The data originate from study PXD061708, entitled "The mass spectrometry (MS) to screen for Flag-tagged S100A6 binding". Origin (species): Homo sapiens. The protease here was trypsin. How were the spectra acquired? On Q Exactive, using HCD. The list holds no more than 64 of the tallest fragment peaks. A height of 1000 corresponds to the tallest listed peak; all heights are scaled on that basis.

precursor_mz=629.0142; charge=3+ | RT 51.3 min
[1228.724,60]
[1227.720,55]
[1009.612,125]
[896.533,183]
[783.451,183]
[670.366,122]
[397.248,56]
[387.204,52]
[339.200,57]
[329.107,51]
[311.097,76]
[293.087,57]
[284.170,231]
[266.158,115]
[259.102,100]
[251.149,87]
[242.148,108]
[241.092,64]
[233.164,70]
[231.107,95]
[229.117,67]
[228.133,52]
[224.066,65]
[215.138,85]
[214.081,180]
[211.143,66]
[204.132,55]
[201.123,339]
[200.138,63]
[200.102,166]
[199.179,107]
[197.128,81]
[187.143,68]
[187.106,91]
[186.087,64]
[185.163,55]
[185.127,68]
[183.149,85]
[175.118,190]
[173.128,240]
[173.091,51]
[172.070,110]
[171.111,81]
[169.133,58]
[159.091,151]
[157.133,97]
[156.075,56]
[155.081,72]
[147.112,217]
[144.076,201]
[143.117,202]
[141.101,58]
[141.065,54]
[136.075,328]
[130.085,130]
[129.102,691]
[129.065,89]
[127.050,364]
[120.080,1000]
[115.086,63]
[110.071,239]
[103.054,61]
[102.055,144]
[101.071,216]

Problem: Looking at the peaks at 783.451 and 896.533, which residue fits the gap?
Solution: The gap is 113.082, which matches leucine or isoleucine (L/I), residue mass 113.084.

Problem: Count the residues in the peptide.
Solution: It has 17 residues.

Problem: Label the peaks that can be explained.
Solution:
ion	m/z
y1	147.112
y2	284.170
y3	397.248
y5	670.366
y6	783.451
y7	896.533
y8	1009.612
y10	1227.720
b1	172.070
b2	259.102
y1-H2O	129.102
y1-NH3	130.085
y2-H2O	266.158
b2-H2O	241.092
b3-NH3	329.107
a1	144.076
a2	231.107
internal AGA	200.102
internal LAG	242.148
internal LLC[Carbamidomethyl]	387.204
immonium H	110.071
immonium F	120.080
y10 M+1	1228.724

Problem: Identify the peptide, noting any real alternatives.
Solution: [Carbamidomethyl]-NSSLAGAAFLLLC[Carbamidomethyl]LLHK [90%]

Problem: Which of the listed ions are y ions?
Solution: y1, y2, y3, y5, y6, y7, y8 and y10.

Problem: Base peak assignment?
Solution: m/z 120.080 is assigned as immonium F, that is, the immonium ion of phenylalanine.

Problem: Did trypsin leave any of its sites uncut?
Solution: Zero.